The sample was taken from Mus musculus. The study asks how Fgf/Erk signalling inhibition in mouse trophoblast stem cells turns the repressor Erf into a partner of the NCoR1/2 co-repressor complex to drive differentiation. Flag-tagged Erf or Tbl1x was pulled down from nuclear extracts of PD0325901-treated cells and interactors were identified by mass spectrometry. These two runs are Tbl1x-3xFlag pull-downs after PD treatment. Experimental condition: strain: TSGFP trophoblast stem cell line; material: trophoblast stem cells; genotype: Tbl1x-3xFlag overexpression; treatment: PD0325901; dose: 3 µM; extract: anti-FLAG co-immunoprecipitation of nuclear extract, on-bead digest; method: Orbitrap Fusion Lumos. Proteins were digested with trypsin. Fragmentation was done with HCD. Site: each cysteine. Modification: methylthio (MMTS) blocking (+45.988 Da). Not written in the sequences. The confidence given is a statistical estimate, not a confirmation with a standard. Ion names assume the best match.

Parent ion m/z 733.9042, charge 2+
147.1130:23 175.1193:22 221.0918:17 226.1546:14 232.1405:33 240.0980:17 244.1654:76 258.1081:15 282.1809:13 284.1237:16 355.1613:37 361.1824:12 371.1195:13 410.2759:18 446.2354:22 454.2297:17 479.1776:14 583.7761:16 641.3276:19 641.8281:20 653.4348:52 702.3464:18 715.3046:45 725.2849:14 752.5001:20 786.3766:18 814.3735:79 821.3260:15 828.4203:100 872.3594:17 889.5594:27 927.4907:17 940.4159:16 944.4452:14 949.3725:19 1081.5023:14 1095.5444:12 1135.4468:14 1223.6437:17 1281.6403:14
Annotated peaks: 147.11 y1, 244.17 y2, 653.43 y6, 752.50 y7, 889.56 y8, 221.09 b2, 479.18 b4, 715.30 b6, 814.37 b7, 1095.54 b10, 1223.64 b11, 226.15 y2-H2O, 786.38 a7, 282.18 int(PAL), 410.28 int(PALK)
Interpretation: GYEEVHVPALKPK, probability 99%
Mods: none
Monoisotopic mass: 1465.7929 Da
Error: +0.6 ppm
Intensity explained: 46%
Source protein: U5 small nuclear ribonucleoprotein 200 kDa helicase (Snrnp200, Q6P4T2)
Location: 441-453
Measured neutral mass: 1465.794 Da
Order not shown by the fragments: G1-Y2, P8-L10